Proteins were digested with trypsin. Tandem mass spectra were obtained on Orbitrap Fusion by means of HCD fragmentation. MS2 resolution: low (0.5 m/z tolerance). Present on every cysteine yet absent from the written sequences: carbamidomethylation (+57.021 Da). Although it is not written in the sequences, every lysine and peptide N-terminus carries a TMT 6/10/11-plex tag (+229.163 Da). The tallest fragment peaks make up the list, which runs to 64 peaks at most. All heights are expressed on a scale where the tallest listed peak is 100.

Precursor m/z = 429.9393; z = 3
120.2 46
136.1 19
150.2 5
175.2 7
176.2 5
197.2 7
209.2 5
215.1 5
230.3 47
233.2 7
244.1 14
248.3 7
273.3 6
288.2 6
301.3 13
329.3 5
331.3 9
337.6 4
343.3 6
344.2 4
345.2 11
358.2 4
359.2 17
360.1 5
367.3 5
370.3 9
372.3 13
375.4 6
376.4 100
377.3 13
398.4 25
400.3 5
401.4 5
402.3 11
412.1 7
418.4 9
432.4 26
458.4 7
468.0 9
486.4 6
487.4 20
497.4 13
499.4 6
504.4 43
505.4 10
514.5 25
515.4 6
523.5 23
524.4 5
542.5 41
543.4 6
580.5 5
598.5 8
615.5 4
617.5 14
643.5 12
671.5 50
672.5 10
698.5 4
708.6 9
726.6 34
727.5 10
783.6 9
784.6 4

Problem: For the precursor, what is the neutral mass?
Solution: It comes to 1286.796 Da, via (m/z − 1.00728) × 3.

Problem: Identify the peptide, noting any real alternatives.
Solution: AAGIEIQK
Confidence: 99%

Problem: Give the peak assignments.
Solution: 273.3: a1 | 301.3: b1 | 372.3: b2 | 376.4: y1 | 377.3: y1 isotope | 486.4: y2-H2O | 487.4: y2-NH3 | 504.4: y2 | 505.4: y2 isotope | 542.5: b4 | 543.4: b4 isotope | 617.5: y3 | 671.5: b5 | 672.5: b5 isotope